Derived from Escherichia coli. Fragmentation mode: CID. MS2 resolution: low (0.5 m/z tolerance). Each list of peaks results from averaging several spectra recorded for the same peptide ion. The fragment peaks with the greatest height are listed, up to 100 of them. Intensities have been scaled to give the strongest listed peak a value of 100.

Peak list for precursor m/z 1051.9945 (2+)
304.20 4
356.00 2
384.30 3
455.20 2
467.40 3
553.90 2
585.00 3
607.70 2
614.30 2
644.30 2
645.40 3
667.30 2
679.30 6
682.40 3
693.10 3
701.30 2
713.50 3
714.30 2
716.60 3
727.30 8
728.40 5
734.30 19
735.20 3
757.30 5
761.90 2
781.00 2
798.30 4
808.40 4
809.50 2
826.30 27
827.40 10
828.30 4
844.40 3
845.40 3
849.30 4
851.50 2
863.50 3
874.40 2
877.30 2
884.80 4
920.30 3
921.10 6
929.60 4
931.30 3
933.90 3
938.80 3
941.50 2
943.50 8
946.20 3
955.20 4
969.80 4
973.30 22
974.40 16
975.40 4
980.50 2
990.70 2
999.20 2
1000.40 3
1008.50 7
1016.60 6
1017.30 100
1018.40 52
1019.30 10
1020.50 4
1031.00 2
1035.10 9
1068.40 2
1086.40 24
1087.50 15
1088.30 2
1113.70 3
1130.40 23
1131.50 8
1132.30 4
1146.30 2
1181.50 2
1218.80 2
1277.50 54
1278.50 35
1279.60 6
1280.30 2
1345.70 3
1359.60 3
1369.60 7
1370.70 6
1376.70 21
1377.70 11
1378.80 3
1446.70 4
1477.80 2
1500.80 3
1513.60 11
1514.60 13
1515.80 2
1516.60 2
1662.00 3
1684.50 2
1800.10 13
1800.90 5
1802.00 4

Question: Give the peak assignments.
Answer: y2 +ER at 304.20, y5 +EWD at 734.30, y6 +D at 849.30, y7 +A at 920.30, y8 +P at 1017.30, y9 +I at 1130.40, y10 +F at 1277.50, y11 +V at 1376.70, y12 +H at 1513.60, y12 2+ at 757.30, b6 at 727.30, b7 +V at 826.30, b8 +F at 973.30, b9 +I at 1086.40, b12 +PAD at 1369.60, y8-NH3 at 1000.40, y11-NH3 at 1359.60, b7-H2O at 808.40, b9-H2O at 1068.40, a7 at 798.30, b6 isotope at 728.40, y5 isotope at 735.20, b7-H2O isotope at 809.50, b7 isotope at 827.40, b8 isotope at 974.40, y8 isotope at 1018.40, b9 isotope at 1087.50, y9 isotope at 1131.50, y10 isotope at 1278.50, b12 isotope at 1370.70, y11 isotope at 1377.70, y12 isotope at 1514.60

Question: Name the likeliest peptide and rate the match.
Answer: LEEAFHVFIPADEWDER (almost certain, 99%)

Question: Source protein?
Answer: Ribosomal RNA large subunit methyltransferase M (rlmM, P0ADR6), residues 192 to 208.

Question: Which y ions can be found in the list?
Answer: y2, y5, y6, y7, y8, y9, y10, y11 and y12.

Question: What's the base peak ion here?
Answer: The peak at m/z 1017.30 is assigned to y8, which represents the last 8 residues (PADEWDER), charge 1+.

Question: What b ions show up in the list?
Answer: b6, b7, b8, b9 and b12.